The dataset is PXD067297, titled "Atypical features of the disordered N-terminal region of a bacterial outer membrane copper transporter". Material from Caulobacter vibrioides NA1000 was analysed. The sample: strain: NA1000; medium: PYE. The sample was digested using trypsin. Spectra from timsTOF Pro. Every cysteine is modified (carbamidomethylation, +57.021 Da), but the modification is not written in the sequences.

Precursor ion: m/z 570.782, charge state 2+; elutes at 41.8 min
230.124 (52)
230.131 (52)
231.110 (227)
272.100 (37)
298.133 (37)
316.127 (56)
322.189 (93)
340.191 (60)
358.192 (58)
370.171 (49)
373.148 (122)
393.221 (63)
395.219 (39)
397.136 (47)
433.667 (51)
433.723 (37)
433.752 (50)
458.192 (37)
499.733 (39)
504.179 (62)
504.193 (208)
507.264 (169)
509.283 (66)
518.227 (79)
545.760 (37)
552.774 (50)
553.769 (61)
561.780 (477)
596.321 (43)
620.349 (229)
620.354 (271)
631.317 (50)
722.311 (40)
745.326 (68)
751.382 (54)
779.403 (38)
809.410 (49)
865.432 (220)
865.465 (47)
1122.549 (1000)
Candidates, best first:
  QFGGMLNAFR - 99%
Formula: C51H77N15O13S; Share of listed intensity explained: 37%; Cleavages seen: 6 of 9; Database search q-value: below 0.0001; Precursor neutral mass: 1139.549 Da; Residues the ladder does not order: Q1-F2, F9-R10
Fragment matches:
230.124 (52) [?]
230.131 (52) [?]
231.110 (227) [?]
272.100 (37) [?]
298.133 (37) [?]
316.127 (56) [b3-NH3]
322.189 (93) [y2]
340.191 (60) [?]
358.192 (58) [?]
370.171 (49) [?]
373.148 (122) [b4-NH3]
393.221 (63) [y3]
395.219 (39) [?]
397.136 (47) [?]
433.667 (51) [?]
433.723 (37) [?]
433.752 (50) [?]
458.192 (37) [?]
499.733 (39) [?]
504.179 (62) [?]
504.193 (208) [b5-NH3]
507.264 (169) [y4]
509.283 (66) [?]
518.227 (79) [?]
545.760 (37) [?]
552.774 (50) [?]
553.769 (61) [?]
561.780 (477) [precursor-H2O^2]
596.321 (43) [?]
620.349 (229) [y5]
620.354 (271) [?]
631.317 (50) [?]
722.311 (40) [?]
745.326 (68) [?]
751.382 (54) [y6]
779.403 (38) [?]
809.410 (49) [?]
865.432 (220) [y8]
865.465 (47) [?]
1122.549 (1000) [?]